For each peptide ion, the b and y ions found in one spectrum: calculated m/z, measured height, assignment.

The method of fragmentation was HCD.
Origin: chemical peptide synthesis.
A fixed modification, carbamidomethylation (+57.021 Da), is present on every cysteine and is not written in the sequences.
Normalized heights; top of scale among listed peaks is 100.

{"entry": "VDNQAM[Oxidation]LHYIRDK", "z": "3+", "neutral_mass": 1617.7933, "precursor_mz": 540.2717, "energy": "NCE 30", "masses": [147.1128,215.1026,262.1397,329.1456,416.2272,418.2408,472.7693,531.3250,546.2869,581.8055,645.8348,694.3882,702.8563,760.3698,831.4471,944.5312,1091.5667,1162.6038], "heights": [6.00,27.00,1.00,5.00,4.00,10.00,3.00,7.00,9.00,32.01,14.00,21.00,74.02,100.00,15.00,7.00,2.00,2.00], "ann": ["y1","b2","y2","b3","y6++","y3","y7++","y4","y8++","y9++","y10++","y5","y11++","y12++","y6","y7","y8","y9"]}

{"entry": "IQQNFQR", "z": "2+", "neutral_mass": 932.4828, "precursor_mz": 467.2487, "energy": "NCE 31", "masses": [175.1190,242.1499,303.1775,370.2085,410.7067,450.2459,564.2889,692.3475,820.4060], "heights": [10.00,25.00,8.00,2.00,6.00,11.00,25.00,100.00,22.00], "ann": ["y1","b2","y2","b3","y6++","y3","y4","y5","y6"]}

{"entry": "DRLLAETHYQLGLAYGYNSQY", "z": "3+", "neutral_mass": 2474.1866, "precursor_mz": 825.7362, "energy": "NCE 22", "masses": [182.0812,310.1397,397.1718,498.3035,511.2147,614.3094,670.8515,674.2780,698.3832,699.3622,731.2995,755.9042,791.4229,872.9545,894.3629,901.4652,965.4000,982.9969,1040.0183,1083.5343,1099.5531,1147.5636], "heights": [18.01,25.00,14.00,2.00,9.00,15.00,20.00,4.00,3.00,16.00,10.00,48.00,100.00,64.99,10.00,58.01,6.00,54.00,34.01,23.00,3.00,12.00], "ann": ["y1","y2","y3","b4","y4","b10++","b11++","y5","b6","b12++","y6","b13++","b14++","b15++","y7","b16++","y8","b17++","b18++","b19++","b9","b20++"]}

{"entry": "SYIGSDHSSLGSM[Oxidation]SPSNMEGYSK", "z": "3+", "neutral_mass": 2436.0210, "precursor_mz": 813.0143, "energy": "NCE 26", "masses": [147.1128,234.1448,251.1026,364.1867,397.2082,454.2296,506.7238,550.2399,583.2722,596.2675,623.7576,667.2736,669.7852,695.7843,713.3012,714.3127,752.3264,828.3557,847.3581,907.8878,915.3876,934.3901,965.4013,992.4066,1012.4404,1037.4281,1047.4741,1093.9701,1099.4724,1102.4490,1104.4956,1175.5017,1191.5277,1338.5631,1390.5614,1425.5951], "heights": [6.00,27.00,100.00,15.00,8.00,30.00,52.98,18.01,24.00,5.00,8.00,4.00,7.00,9.00,14.00,15.00,4.00,21.00,6.00,7.00,18.99,10.00,7.00,6.00,100.00,83.01,18.99,72.02,48.00,5.00,24.00,7.00,17.00,8.00,7.00,14.00], "ann": ["y1","y2","b2","b3","y3","y4","y9++","y10++","y5","b12++","y11++","y12++","b13++","y13++","b14++","y6","y14++","y7","b8","y17++","y8","b9","y18++","b19++","y9","y20++","b10","y21++","y10","b21++","b11","y22++","b12","b13","y13","b14"]}

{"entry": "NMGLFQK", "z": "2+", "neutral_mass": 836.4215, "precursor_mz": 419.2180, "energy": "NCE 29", "masses": [147.1128,246.0907,275.1714,303.1122,362.1965,422.2398,535.3239,592.3453,723.3858], "heights": [18.01,16.00,16.00,6.00,2.00,31.01,16.00,100.00,11.00], "ann": ["y1","b2","y2","b3","y6++","y3","y4","y5","y6"]}